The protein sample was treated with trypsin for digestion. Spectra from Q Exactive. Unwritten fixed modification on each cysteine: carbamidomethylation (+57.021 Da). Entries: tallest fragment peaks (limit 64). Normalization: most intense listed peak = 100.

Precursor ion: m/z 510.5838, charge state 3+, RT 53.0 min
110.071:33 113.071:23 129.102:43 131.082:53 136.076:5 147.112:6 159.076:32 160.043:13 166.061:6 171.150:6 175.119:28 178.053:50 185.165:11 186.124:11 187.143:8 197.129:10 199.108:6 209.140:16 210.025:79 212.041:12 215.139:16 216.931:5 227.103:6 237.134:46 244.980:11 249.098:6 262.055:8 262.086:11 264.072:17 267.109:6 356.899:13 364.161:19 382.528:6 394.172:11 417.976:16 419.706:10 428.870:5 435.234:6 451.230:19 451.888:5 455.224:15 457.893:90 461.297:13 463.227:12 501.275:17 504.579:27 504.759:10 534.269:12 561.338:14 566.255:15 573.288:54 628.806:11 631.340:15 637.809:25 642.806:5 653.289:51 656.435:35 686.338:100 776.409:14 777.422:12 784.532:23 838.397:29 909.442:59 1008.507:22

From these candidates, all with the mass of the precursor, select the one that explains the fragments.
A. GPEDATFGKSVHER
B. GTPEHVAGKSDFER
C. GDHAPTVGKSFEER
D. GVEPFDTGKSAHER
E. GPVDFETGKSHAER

B.

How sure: 0.99
Peaks accounted for: y1 = 175.119, y3 = 451.230, y4 = 566.255, y5 = 653.289, y7 = 838.397, y7^2 = 419.706, y8 = 909.442, y8^2 = 455.224, y9 = 1008.507, y9^2 = 504.759, y10^2 = 573.288, y11^2 = 637.809, y12^2 = 686.338, y12^3 = 457.893, b2 = 159.076, y11-H2O^2 = 628.806, a2 = 131.082, precursor-H2O^3 = 504.579, internal-GK = 186.124, internal-TP = 199.108, internal-HV-CO = 209.140, internal-PE = 227.103, internal-HV = 237.134, internal-EH-H2O = 249.098, internal-EH = 267.109, internal-PEH = 364.161, internal-PEHV = 463.227, internal-PEHVA = 534.269, immonium H = 110.071